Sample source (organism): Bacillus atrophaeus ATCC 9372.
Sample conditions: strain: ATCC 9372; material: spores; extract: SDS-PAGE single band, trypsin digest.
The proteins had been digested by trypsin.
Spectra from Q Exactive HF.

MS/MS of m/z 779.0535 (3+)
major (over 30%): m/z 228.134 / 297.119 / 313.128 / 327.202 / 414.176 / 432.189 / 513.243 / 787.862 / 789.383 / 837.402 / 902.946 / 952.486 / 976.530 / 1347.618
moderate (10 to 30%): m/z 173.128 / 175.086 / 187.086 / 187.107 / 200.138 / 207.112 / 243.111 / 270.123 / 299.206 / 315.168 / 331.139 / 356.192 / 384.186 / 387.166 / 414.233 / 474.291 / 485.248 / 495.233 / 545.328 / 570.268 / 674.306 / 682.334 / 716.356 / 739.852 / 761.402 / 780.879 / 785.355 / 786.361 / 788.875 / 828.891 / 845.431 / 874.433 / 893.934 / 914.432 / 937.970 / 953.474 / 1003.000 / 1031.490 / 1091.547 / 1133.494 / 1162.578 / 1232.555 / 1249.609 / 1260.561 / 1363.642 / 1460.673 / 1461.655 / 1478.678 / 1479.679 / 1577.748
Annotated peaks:
  474.291 y4
  545.328 y5 +A
  761.402 y7 +TD
  976.530 y9 +SK
  1091.547 y10 +D
  1162.578 y11 +A
  1249.609 y12 +S
  682.334 y13^2 +N
  1478.678 y14 +D
  739.852 y14^2
  1577.748 y15 +V
  789.383 y15^2
  874.433 y17^2 +GI
  902.946 y18^2 +G
  952.486 y19^2 +V
  1003.000 y20^2 +T
  331.139 b3 +GSW
  432.189 b4 +T
  787.862 b16^2
  1460.673 y14-18
  1461.655 y14-17
  780.879 y15-17^2
  837.402 y16-17^2
  893.934 y18-18^2
  313.128 b3-18
  414.176 b4-18
  513.243 b5-18
  570.268 b6-18
  200.138 AK internal
  228.134 GGI internal
  315.168 DAK internal
  327.202 VGGI internal
  414.233 AKDV internal
  1479.679 y14 isotope
Peptide matches:
* GSWTVGGIVDNSADSKTDAKDVI, confident, 99%
PTMs: none
Formula: C99H159N27O38
Precursor error: +2.0 ppm
From protein: Uncharacterized protein (BATR1942_03655, A0ABM5LV06)
Residues: 614-636
Species: Bacillus atrophaeus
Neutral mass: 2334.139 Da
Order not fixed by the main ion series: G1-W3, G7-I8, S15-K16, T17-D18, K20-I23